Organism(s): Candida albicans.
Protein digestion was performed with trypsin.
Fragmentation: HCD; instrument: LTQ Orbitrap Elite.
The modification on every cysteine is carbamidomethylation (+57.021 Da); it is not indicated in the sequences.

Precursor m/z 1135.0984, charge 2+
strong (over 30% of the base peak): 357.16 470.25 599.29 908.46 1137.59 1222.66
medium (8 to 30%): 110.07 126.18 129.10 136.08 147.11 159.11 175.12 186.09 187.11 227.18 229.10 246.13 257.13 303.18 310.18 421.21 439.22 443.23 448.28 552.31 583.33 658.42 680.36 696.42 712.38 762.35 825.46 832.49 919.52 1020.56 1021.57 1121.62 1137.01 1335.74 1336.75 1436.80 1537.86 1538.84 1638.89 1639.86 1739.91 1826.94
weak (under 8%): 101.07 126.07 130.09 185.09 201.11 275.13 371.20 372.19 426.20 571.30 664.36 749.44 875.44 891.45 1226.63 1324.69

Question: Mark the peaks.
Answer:
147.11,y1 +K
448.28,y4 +STL
658.42,y6 +PL
832.49,y8 +SS
919.52,y9 +S
1020.56,y10 +T
1121.62,y11 +T
1222.66,y12 +T
1335.74,y13 +I
1436.80,y14 +T
1537.86,y15 +T
1638.89,y16 +T
1739.91,y17 +T
1826.94,y18 +S
187.11,b2 +SV
372.19,b4 +AN
443.23,b5 +A
129.10,y1-H2O
130.09,y1-NH3
552.31,y11-H2O++
426.20,b5-NH3
159.11,a2
257.13,internal-ANA
1021.57,y10 M+1
1336.75,y13 M+1

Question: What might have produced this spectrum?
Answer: SVANASTTTTITTTSSSPLSTLK
Conf.: 0.99

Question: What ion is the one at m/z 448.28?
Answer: The peak at m/z 448.28 is assigned to y4, which represents the last 4 residues (STLK), charge 1+.

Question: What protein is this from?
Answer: Large ribosomal subunit protein bL21m (CAALFM_C703000CA, A0A1D8PRA1), residues 22 to 44.